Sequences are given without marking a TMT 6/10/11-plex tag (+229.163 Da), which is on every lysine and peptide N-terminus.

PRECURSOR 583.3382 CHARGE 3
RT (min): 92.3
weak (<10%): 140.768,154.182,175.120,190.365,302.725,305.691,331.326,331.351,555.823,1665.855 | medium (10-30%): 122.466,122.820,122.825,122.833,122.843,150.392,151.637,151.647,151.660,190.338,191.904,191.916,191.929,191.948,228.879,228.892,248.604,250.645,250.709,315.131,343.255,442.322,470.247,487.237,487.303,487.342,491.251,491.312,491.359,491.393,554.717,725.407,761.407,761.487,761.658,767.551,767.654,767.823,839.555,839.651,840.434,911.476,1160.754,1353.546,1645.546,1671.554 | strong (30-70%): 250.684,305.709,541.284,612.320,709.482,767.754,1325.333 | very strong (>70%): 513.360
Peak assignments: 513.360 (b3) | 709.482 (b5) | 612.320 (y6) | 541.284 (y5) | 725.407 (y7) | 911.476 (y9) | 470.247 (y4) | 840.434 (y8) | 442.322 (b2) | 315.131 (int(QAD)) | 343.255 (b1) | 175.120 (y1)
First choice: IVAPVQADIAAASHR
Probability: 99%
Modified residues: only the fixed ones
Elemental formula: C74[13C]4H131N22[15N]O22
Precursor mass error: -0.9 ppm
Explained intensity: 31%
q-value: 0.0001
Neutral mass: 1746.993 Da
Residues whose order the peaks leave open: P4-V5, A12-H14

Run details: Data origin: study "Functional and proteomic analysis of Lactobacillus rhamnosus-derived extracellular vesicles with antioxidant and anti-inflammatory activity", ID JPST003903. Species: Lacticaseibacillus rhamnosus. The sample: strain: BS-Pro-8 (KCTC 15876BP); material: bacterial vesicles (extracellular vesicles and cell-derived vesicles, pooled); method: TMT 6-plex, nano-LC C18, Orbitrap Exploris 480; tmt channels: extracellular vesicles and cell-derived vesicles. Protease: trypsin. Fragmentation by HCD.